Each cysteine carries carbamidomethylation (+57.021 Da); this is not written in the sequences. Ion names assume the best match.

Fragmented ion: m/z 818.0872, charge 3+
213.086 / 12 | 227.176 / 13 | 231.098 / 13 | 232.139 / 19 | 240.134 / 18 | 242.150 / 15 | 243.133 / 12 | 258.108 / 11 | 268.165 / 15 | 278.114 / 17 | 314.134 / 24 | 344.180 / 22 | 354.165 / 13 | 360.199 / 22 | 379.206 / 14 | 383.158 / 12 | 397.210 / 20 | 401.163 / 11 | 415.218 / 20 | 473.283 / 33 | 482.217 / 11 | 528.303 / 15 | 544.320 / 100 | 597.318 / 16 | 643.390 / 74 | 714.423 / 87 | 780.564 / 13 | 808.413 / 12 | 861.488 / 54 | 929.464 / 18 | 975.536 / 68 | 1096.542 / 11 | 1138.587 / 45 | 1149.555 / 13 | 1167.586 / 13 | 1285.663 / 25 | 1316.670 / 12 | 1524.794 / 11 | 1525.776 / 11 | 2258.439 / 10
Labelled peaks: 232.139 y2 +GR, 360.199 y3 +Q, 473.283 y4 +L, 544.320 y5 +A, 643.390 y6 +V, 714.423 y7 +A, 861.488 y8 +F, 975.536 y9 +N, 1138.587 y10 +Y, 1285.663 y11 +F, 1524.794 y14 +PAA, 415.218 b4, 528.303 b5 +L, 1096.542 b11, 1167.586 b12 +A, 268.165 b3-H2O, 397.210 b4-H2O, 597.318 b6-H2O, 213.086 internal-DP, 231.098 internal-TE, 240.134 internal-PAA, 242.150 internal-LQ, 243.133 internal-EL, 278.114 internal-YN, 314.134 internal-PTD, 344.180 internal-LTE, 401.163 internal-SPTD
Matches:
  ALTELSPTDPAAFYNFAVALQGR | high, 99%
Modified residues: none
Molecular formula: C112H170N28O34
Precursor mass error: -1.5 ppm
Precursor neutral mass: 2451.240 Da
Stretches of unproven order: A1-E4, S6-D9, P10-A11, G22-R23

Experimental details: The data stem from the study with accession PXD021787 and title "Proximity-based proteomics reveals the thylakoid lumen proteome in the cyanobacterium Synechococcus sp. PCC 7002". Species listed for the study: Synechococcus sp. and Picosynechococcus sp. PCC 7002. Conditions of this sample: strain: PCC 7002; material: cells; medium: A+ medium, 37 °C, continuous light; treatment: biotin-phenol 2.5 mM 30 min then H2O2 10 mM 1 min (APEX2 labelling); extract: streptavidin enrichment of biotinylated proteins, on-bead trypsin digest. Protease used: trypsin. Mass spectrometer: Q Exactive HF-X. Peaks come from MaxQuant's processed lists, in which most multiply charged fragments are given as 1+.